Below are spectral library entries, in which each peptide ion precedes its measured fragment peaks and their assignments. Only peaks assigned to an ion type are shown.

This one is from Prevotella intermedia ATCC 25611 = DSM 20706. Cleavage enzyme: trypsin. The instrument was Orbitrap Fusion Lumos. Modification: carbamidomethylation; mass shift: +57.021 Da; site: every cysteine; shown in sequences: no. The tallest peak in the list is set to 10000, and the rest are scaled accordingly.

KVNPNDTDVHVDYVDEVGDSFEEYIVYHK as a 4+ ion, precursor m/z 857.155
BEGIN PEAKS
110.071|5068 <H immonium>
120.080|10000 <F immonium>
129.102|8804 <y1-H2O>
130.086|1332 <y1-NH3>
136.075|6743 <Y immonium>
147.113|2854 <y1>
266.161|2179 <y2-H2O>
277.155|1090 <b5^2+>
284.172|2433 <y2>
327.131|1421 <int(PND)>
406.161|999 <int(FEE)>
447.236|2012 <y3>
513.282|1140 <int(IVYH)>
546.305|2190 <y4>
560.773|2457 <b10^2+>
614.295|1296 <y9^2+>
659.389|2058 <y5>
667.821|3538 <b12^2+>
749.352|3616 <b13^2+>
793.368|1007 <y13^2+>
798.890|1823 <b14^2+>
822.448|2042 <y6>
884.417|1532 <b8>
920.924|3154 <b16^2+>
921.424|4739 <b16^2+ iso1>
951.489|1449 <y7>
965.477|1787 <b9-H2O>
1056.489|1256 <b19^2+>
1080.543|1100 <y8>
1090.996|1214 <b20-H2O^2+>
1227.584|979 <y9>
1370.610|1245 <y23-H2O^2+>
1486.692|1830 <y12>
END PEAKS
Est. probability: 0.90

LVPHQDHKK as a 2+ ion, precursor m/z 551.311
BEGIN PEAKS
86.096|836 <L/I immonium>
129.103|1112 <y1-H2O>
185.166|4124 <a2>
213.161|740 <b2>
235.121|1891 <int(PH)>
396.713|2053 <y6^2+>
412.268|1316 <y3>
436.234|4392 <y7-H2O^2+>
445.239|10000 <y7^2+>
478.207|1092 <int(PHQD)>
615.266|1326 <int(PHQDH)>
655.356|1289 <y5>
743.359|1205 <int(PHQDHK)>
792.419|1058 <y6>
889.471|4431 <y7>
END PEAKS
Est. probability: 0.98

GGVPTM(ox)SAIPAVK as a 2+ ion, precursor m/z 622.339
BEGIN PEAKS
86.096|416 <L/I immonium>
129.102|971 <y1-H2O>
130.086|679 <y1-NH3>
147.113|2004 <y1>
169.097|1122 <int(PA)>
171.113|1511 <int(AV)>
181.097|349 <int(PT-H2O)>
186.123|437 <a3>
199.107|2028 <int(PT)>
214.118|690 <b3>
246.181|1235 <y2>
268.165|967 <int(PAV)>
306.112|278 <int(M(ox)SA)>
311.172|202 <b4>
317.218|424 <y3>
328.132|912 <int(PTM(ox)-H2O)>
346.143|916 <int(PTM(ox))>
384.733|275 <y8-CH4SO^2+>
407.160|288 <int(TM(ox)SA)>
414.271|8760 <y4>
416.734|343 <y8^2+>
419.195|257 <int(M(ox)SAI)>
433.175|467 <int(PTM(ox)S)>
458.251|510 <y9-H2O^2+>
467.257|1470 <y9^2+>
483.784|1696 <y10-CH4SO^2+>
504.211|1357 <int(PTM(ox)SA)>
506.777|942 <y10-H2O^2+>
515.783|10000 <y10^2+>
527.354|966 <y5>
565.315|285 <y11^2+>
598.392|884 <y6>
617.294|1764 <int(PTM(ox)SAI)>
685.422|3430 <y7>
768.460|1366 <y8-CH4SO>
832.457|2517 <y8>
869.505|1136 <y9-CH4SO>
933.503|1997 <y9>
966.558|1376 <y10-CH4SO>
1030.556|1807 <y10>
END PEAKS
Est. probability: 0.99

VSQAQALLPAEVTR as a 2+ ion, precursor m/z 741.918
BEGIN PEAKS
101.071|1887 <Q immonium>
216.098|1600 <int(SQ)>
297.156|2233 <b3-H2O>
375.235|1697 <y3>
672.369|10000 <y6>
785.450|6558 <y7>
898.535|7798 <y8>
969.576|6406 <y9>
1080.602|1957 <y10-NH3>
1097.632|6626 <y10>
1168.669|3105 <y11>
END PEAKS
Est. probability: 0.99

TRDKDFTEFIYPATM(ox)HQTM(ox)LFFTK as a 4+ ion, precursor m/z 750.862
BEGIN PEAKS
110.071|2549 <H immonium>
120.080|10000 <F immonium>
129.102|5136 <y1-H2O>
130.086|1952 <y1-NH3>
136.076|6656 <Y immonium>
147.113|5183 <y1>
248.161|3998 <y2>
395.230|2975 <y3>
423.709|1776 <b7-H2O^2+>
488.231|2471 <b8-H2O^2+>
528.924|1474 <b13^3+>
542.297|2440 <y4>
561.768|2925 <b9-H2O^2+>
570.772|3617 <b9^2+>
616.307|3291 <b5>
618.305|1349 <b10-H2O^2+>
708.844|2360 <b11^2+>
763.378|2521 <b6>
783.878|1237 <b13-H2O^2+>
792.884|7151 <b13^2+>
793.385|8862 <b13^2+ iso1>
834.403|1187 <b14-H2O^2+>
839.463|1058 <y7-CH4SO>
842.416|4696 <y14-CH4SO^2+>
865.916|1263 <y14-NH3^2+>
874.416|5752 <y14^2+>
903.470|1096 <y7>
993.469|3936 <b8>
1140.538|2794 <b9>
1168.583|1813 <y9>
1253.627|1698 <b10>
1416.676|1938 <b11>
END PEAKS
Est. probability: 0.99